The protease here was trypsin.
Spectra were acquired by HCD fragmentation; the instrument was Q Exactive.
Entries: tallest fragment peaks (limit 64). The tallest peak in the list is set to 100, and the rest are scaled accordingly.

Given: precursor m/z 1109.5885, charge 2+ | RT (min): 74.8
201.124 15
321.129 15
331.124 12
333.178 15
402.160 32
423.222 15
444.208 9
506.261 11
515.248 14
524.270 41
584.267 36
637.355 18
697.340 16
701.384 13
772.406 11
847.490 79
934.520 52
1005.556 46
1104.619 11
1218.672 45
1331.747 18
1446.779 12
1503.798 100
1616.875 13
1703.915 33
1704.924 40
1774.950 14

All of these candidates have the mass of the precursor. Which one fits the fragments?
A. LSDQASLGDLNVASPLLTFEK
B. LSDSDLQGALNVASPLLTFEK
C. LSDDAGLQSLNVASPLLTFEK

The answer is A.

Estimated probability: 99%
Marked peaks: b2 = 201.124; int SDQ = 331.124; int SDQA = 402.160; y3 = 423.222; b4 = 444.208; y4-H2O = 506.261; b5 = 515.248; y4 = 524.270; b6-H2O = 584.267; y5 = 637.355; b7-H2O = 697.340; int PLLTFE = 701.384; y7 = 847.490; y8 = 934.520; y9 = 1005.556; y10 = 1104.619; y11 = 1218.672; y12 = 1331.747; y13 = 1446.779; y14 = 1503.798; y15 = 1616.875; y16 = 1703.915; y16 M+1 = 1704.924; y17 = 1774.950